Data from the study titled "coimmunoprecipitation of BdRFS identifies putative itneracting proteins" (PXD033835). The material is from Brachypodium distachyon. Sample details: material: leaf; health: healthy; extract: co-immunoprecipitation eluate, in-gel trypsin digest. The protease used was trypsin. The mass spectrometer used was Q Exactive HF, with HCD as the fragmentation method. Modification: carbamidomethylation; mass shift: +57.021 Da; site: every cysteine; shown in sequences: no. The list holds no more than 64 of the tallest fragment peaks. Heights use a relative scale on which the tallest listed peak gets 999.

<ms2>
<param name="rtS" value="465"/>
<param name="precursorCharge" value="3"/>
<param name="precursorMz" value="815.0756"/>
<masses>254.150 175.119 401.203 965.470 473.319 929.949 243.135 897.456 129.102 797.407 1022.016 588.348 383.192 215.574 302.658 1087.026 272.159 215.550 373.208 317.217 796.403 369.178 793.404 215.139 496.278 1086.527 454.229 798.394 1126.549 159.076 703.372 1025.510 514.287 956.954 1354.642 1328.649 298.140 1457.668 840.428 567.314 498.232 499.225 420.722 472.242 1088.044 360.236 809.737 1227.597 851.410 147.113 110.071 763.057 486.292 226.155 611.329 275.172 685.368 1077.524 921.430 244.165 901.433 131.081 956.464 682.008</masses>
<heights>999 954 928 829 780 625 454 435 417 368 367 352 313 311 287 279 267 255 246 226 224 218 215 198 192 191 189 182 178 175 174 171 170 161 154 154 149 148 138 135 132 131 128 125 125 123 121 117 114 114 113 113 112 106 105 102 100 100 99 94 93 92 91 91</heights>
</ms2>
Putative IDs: {"GTIEIAGTDKETTTQGHDDLGKR": "99%"}
PTMs: none | Monoisotopic mass: 2442.1987 Da | Intensity explained: 72% | Cleavages seen: 18 of 22 | From protein: Fructose-bisphosphate aldolase (LOC100825584, I1HUD0) | Taxon: Brachypodium distachyon | Measured neutral mass: 2442.205 Da | Residues whose order the peaks leave open: G1-T2, T8-D9, K10-E11, G21-K22
Marked peaks: 110.071 [immonium H]; 131.081 [a2]; 159.076 [b2]; 175.119 [y1]; 215.139 [internal TI]; 243.135 [internal IE]; 244.165 [a3]; 254.150 [b3-H2O]; 272.159 [b3]; 360.236 [y3]; 373.208 [a4]; 383.192 [b4-H2O]; 401.203 [b4]; 420.722 [y7²⁺]; 473.319 [y4]; 486.292 [a5]; 496.278 [b5-H2O]; 514.287 [b5]; 567.314 [b6-H2O]; 588.348 [y5]; 685.368 [y6-H2O]; 703.372 [y6]; 793.404 [y14²⁺]; 840.428 [y7]; 897.456 [y8]; 901.433 [y16²⁺]; 921.430 [y17-NH3²⁺]; 929.949 [y17²⁺]; 956.464 [y18-H2O²⁺]; 956.954 [y18-NH3²⁺]; 965.470 [y18²⁺]; 1022.016 [y19²⁺]; 1025.510 [y9]; 1077.524 [y20-H2O²⁺]; 1086.527 [y20²⁺]; 1087.026 [y20²⁺ 13C]; 1126.549 [y10]; 1227.597 [y11]; 1328.649 [y12]